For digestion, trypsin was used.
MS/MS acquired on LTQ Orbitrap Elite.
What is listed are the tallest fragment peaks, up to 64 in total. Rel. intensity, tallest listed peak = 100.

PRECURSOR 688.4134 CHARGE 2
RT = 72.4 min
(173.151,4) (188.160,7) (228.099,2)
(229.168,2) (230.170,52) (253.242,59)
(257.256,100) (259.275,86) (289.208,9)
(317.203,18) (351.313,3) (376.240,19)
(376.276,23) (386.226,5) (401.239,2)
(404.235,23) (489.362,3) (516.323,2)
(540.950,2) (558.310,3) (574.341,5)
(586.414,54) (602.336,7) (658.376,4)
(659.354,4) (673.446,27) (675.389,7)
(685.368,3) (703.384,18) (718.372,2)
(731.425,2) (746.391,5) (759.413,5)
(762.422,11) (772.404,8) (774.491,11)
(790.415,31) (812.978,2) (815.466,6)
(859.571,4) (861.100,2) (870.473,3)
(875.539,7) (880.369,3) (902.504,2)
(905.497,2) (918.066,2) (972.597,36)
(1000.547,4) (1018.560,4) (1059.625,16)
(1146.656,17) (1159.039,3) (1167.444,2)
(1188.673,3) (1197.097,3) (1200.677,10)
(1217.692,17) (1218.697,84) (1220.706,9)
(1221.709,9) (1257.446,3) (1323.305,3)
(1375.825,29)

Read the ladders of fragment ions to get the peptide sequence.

A neutral mass of 1374.812 Da follows from the precursor at m/z 688.4134 with charge 2+.

y-ion ladder, read starting at the C-terminus, from H2O plus a proton (19.018):
y1 376.276: +357.258 = K(+229.16)
y2 489.362: +113.086 = L/I
y3 586.414: +97.052 = P
y4 673.446: +87.032 = S
y5 774.491: +101.045 = T
y6 875.539: +101.048 = T
y7 972.597: +97.058 = P
y8 1059.625: +87.028 = S
From the last y ion to the whole peptide (MH+): 316.19 = S with the terminal +229.16

b fragments, read from the N-terminus, starting with one proton (1.007):
b1 317.203: +316.196 = S with the terminal +229.16
b2 404.235: +87.032 = S
b4 602.336: +198.101 = possibly P + T
b5 703.384: +101.048 = T
b6 790.415: +87.031 = S
b8 1000.547: +210.132 = possibly L/I + P
Step from the final b ion to the whole peptide (MH+ - H2O): 357.26 = K(+229.16)

The peptide comes out as [+229.1629]-SSPTTSPLK[+229.1629], calculated mass 1374.812 Da. Caveat: nothing in these steps tells L from I.

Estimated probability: 0.99
Fragment matches:
mz,ion
230.17,cleaved tag
289.21,a1
317.20,b1
376.24,a2
376.28,y1
386.23,b2-H2O
404.24,b2
489.36,y2
574.34,a4
586.41,y3
602.34,b4
673.45,y4
675.39,a5
685.37,b5-H2O
703.38,b5
762.42,a6
772.40,b6-H2O
774.49,y5
790.42,b6
875.54,y6
972.60,y7
1000.55,b8
1059.63,y8
1375.83,precursor